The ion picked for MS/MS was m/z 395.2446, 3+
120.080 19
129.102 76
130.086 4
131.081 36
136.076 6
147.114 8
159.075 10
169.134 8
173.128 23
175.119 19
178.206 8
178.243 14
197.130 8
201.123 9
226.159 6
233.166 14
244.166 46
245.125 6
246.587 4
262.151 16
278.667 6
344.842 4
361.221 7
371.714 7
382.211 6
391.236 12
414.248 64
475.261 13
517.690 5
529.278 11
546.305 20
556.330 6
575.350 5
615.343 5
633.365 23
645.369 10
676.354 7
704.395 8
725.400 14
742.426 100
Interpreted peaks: 173.128 (a2) | 175.119 (y1) | 201.123 (b2) | 245.125 (y2-NH3) | 262.151 (y2) | 361.221 (y3) | 371.714 (y7++) | 382.211 (internal PVAN) | 475.261 (y4) | 529.278 (y5-NH3) | 546.305 (y5) | 645.369 (y6) | 725.400 (y7-NH3) | 742.426 (y7)
Assignment: LSLKPVANVSR [confident]
Modified residues: none
Theoretical neutral mass: 1182.7085 Da
Precursor mass error: +3.0 ppm
Matched intensity: 39%

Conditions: Material from Pyropia haitanensis was analysed. Proteins were digested with trypsin. MS2 spectra: HCD, acquired on Orbitrap Fusion Lumos.